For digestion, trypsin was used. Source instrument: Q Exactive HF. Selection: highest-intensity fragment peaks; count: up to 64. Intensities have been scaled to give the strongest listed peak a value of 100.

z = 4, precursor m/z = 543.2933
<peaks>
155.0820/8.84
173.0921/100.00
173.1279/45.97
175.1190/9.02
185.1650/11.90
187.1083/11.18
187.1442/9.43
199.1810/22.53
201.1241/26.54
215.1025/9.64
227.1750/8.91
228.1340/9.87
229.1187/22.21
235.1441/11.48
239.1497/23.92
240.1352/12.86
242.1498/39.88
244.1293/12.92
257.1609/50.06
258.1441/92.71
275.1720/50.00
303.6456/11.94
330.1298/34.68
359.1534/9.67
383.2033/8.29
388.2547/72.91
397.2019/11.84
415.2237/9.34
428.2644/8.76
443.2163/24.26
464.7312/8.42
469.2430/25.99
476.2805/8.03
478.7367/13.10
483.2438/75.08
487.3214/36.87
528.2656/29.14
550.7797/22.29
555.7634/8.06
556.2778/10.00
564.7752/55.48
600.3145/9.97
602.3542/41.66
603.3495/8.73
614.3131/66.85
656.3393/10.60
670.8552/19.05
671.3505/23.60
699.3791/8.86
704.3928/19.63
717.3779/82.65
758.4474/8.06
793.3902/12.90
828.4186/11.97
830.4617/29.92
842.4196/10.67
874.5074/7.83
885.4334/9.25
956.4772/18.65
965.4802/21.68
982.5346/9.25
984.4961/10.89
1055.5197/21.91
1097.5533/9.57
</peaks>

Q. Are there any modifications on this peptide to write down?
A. No reportable modification.

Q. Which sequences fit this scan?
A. TAADNKNIHYVIIDDVIQK (prob. 99%)

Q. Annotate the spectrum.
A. 155.0820 b2-H2O; 173.0921 b2; 187.1083 internal DV-CO; 199.1810 internal II-CO; 201.1241 internal ID-CO; 215.1025 internal DV; 227.1750 internal II; 228.1340 internal NI; 229.1187 internal ID; 242.1498 internal IQ; 244.1293 b3; 257.1609 y2-H2O; 258.1441 y2-NH3; 275.1720 y2; 330.1298 internal DDV; 359.1534 b4; 388.2547 y3; 443.2163 internal IDDV; 483.2438 b9++; 487.3214 y4; 555.7634 b10-H2O++; 564.7752 b10++; 602.3542 y5; 603.3495 y10++; 614.3131 b11++; 670.8552 b12++; 671.3505 b12++ 13C; 717.3779 y6; 828.4186 b8; 830.4617 y7; 842.4196 b15++; 965.4802 b9

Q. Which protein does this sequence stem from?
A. BMP family protein (lpp, Q4U3W7), residues 115 to 133.

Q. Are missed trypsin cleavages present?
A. 1 in total, after K6.

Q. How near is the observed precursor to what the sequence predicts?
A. The m/z should be 543.2930 in theory, so the error is +0.5 ppm.

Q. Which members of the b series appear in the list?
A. b2, b3, b4, b8, b9, b10, b11, b12 and b15.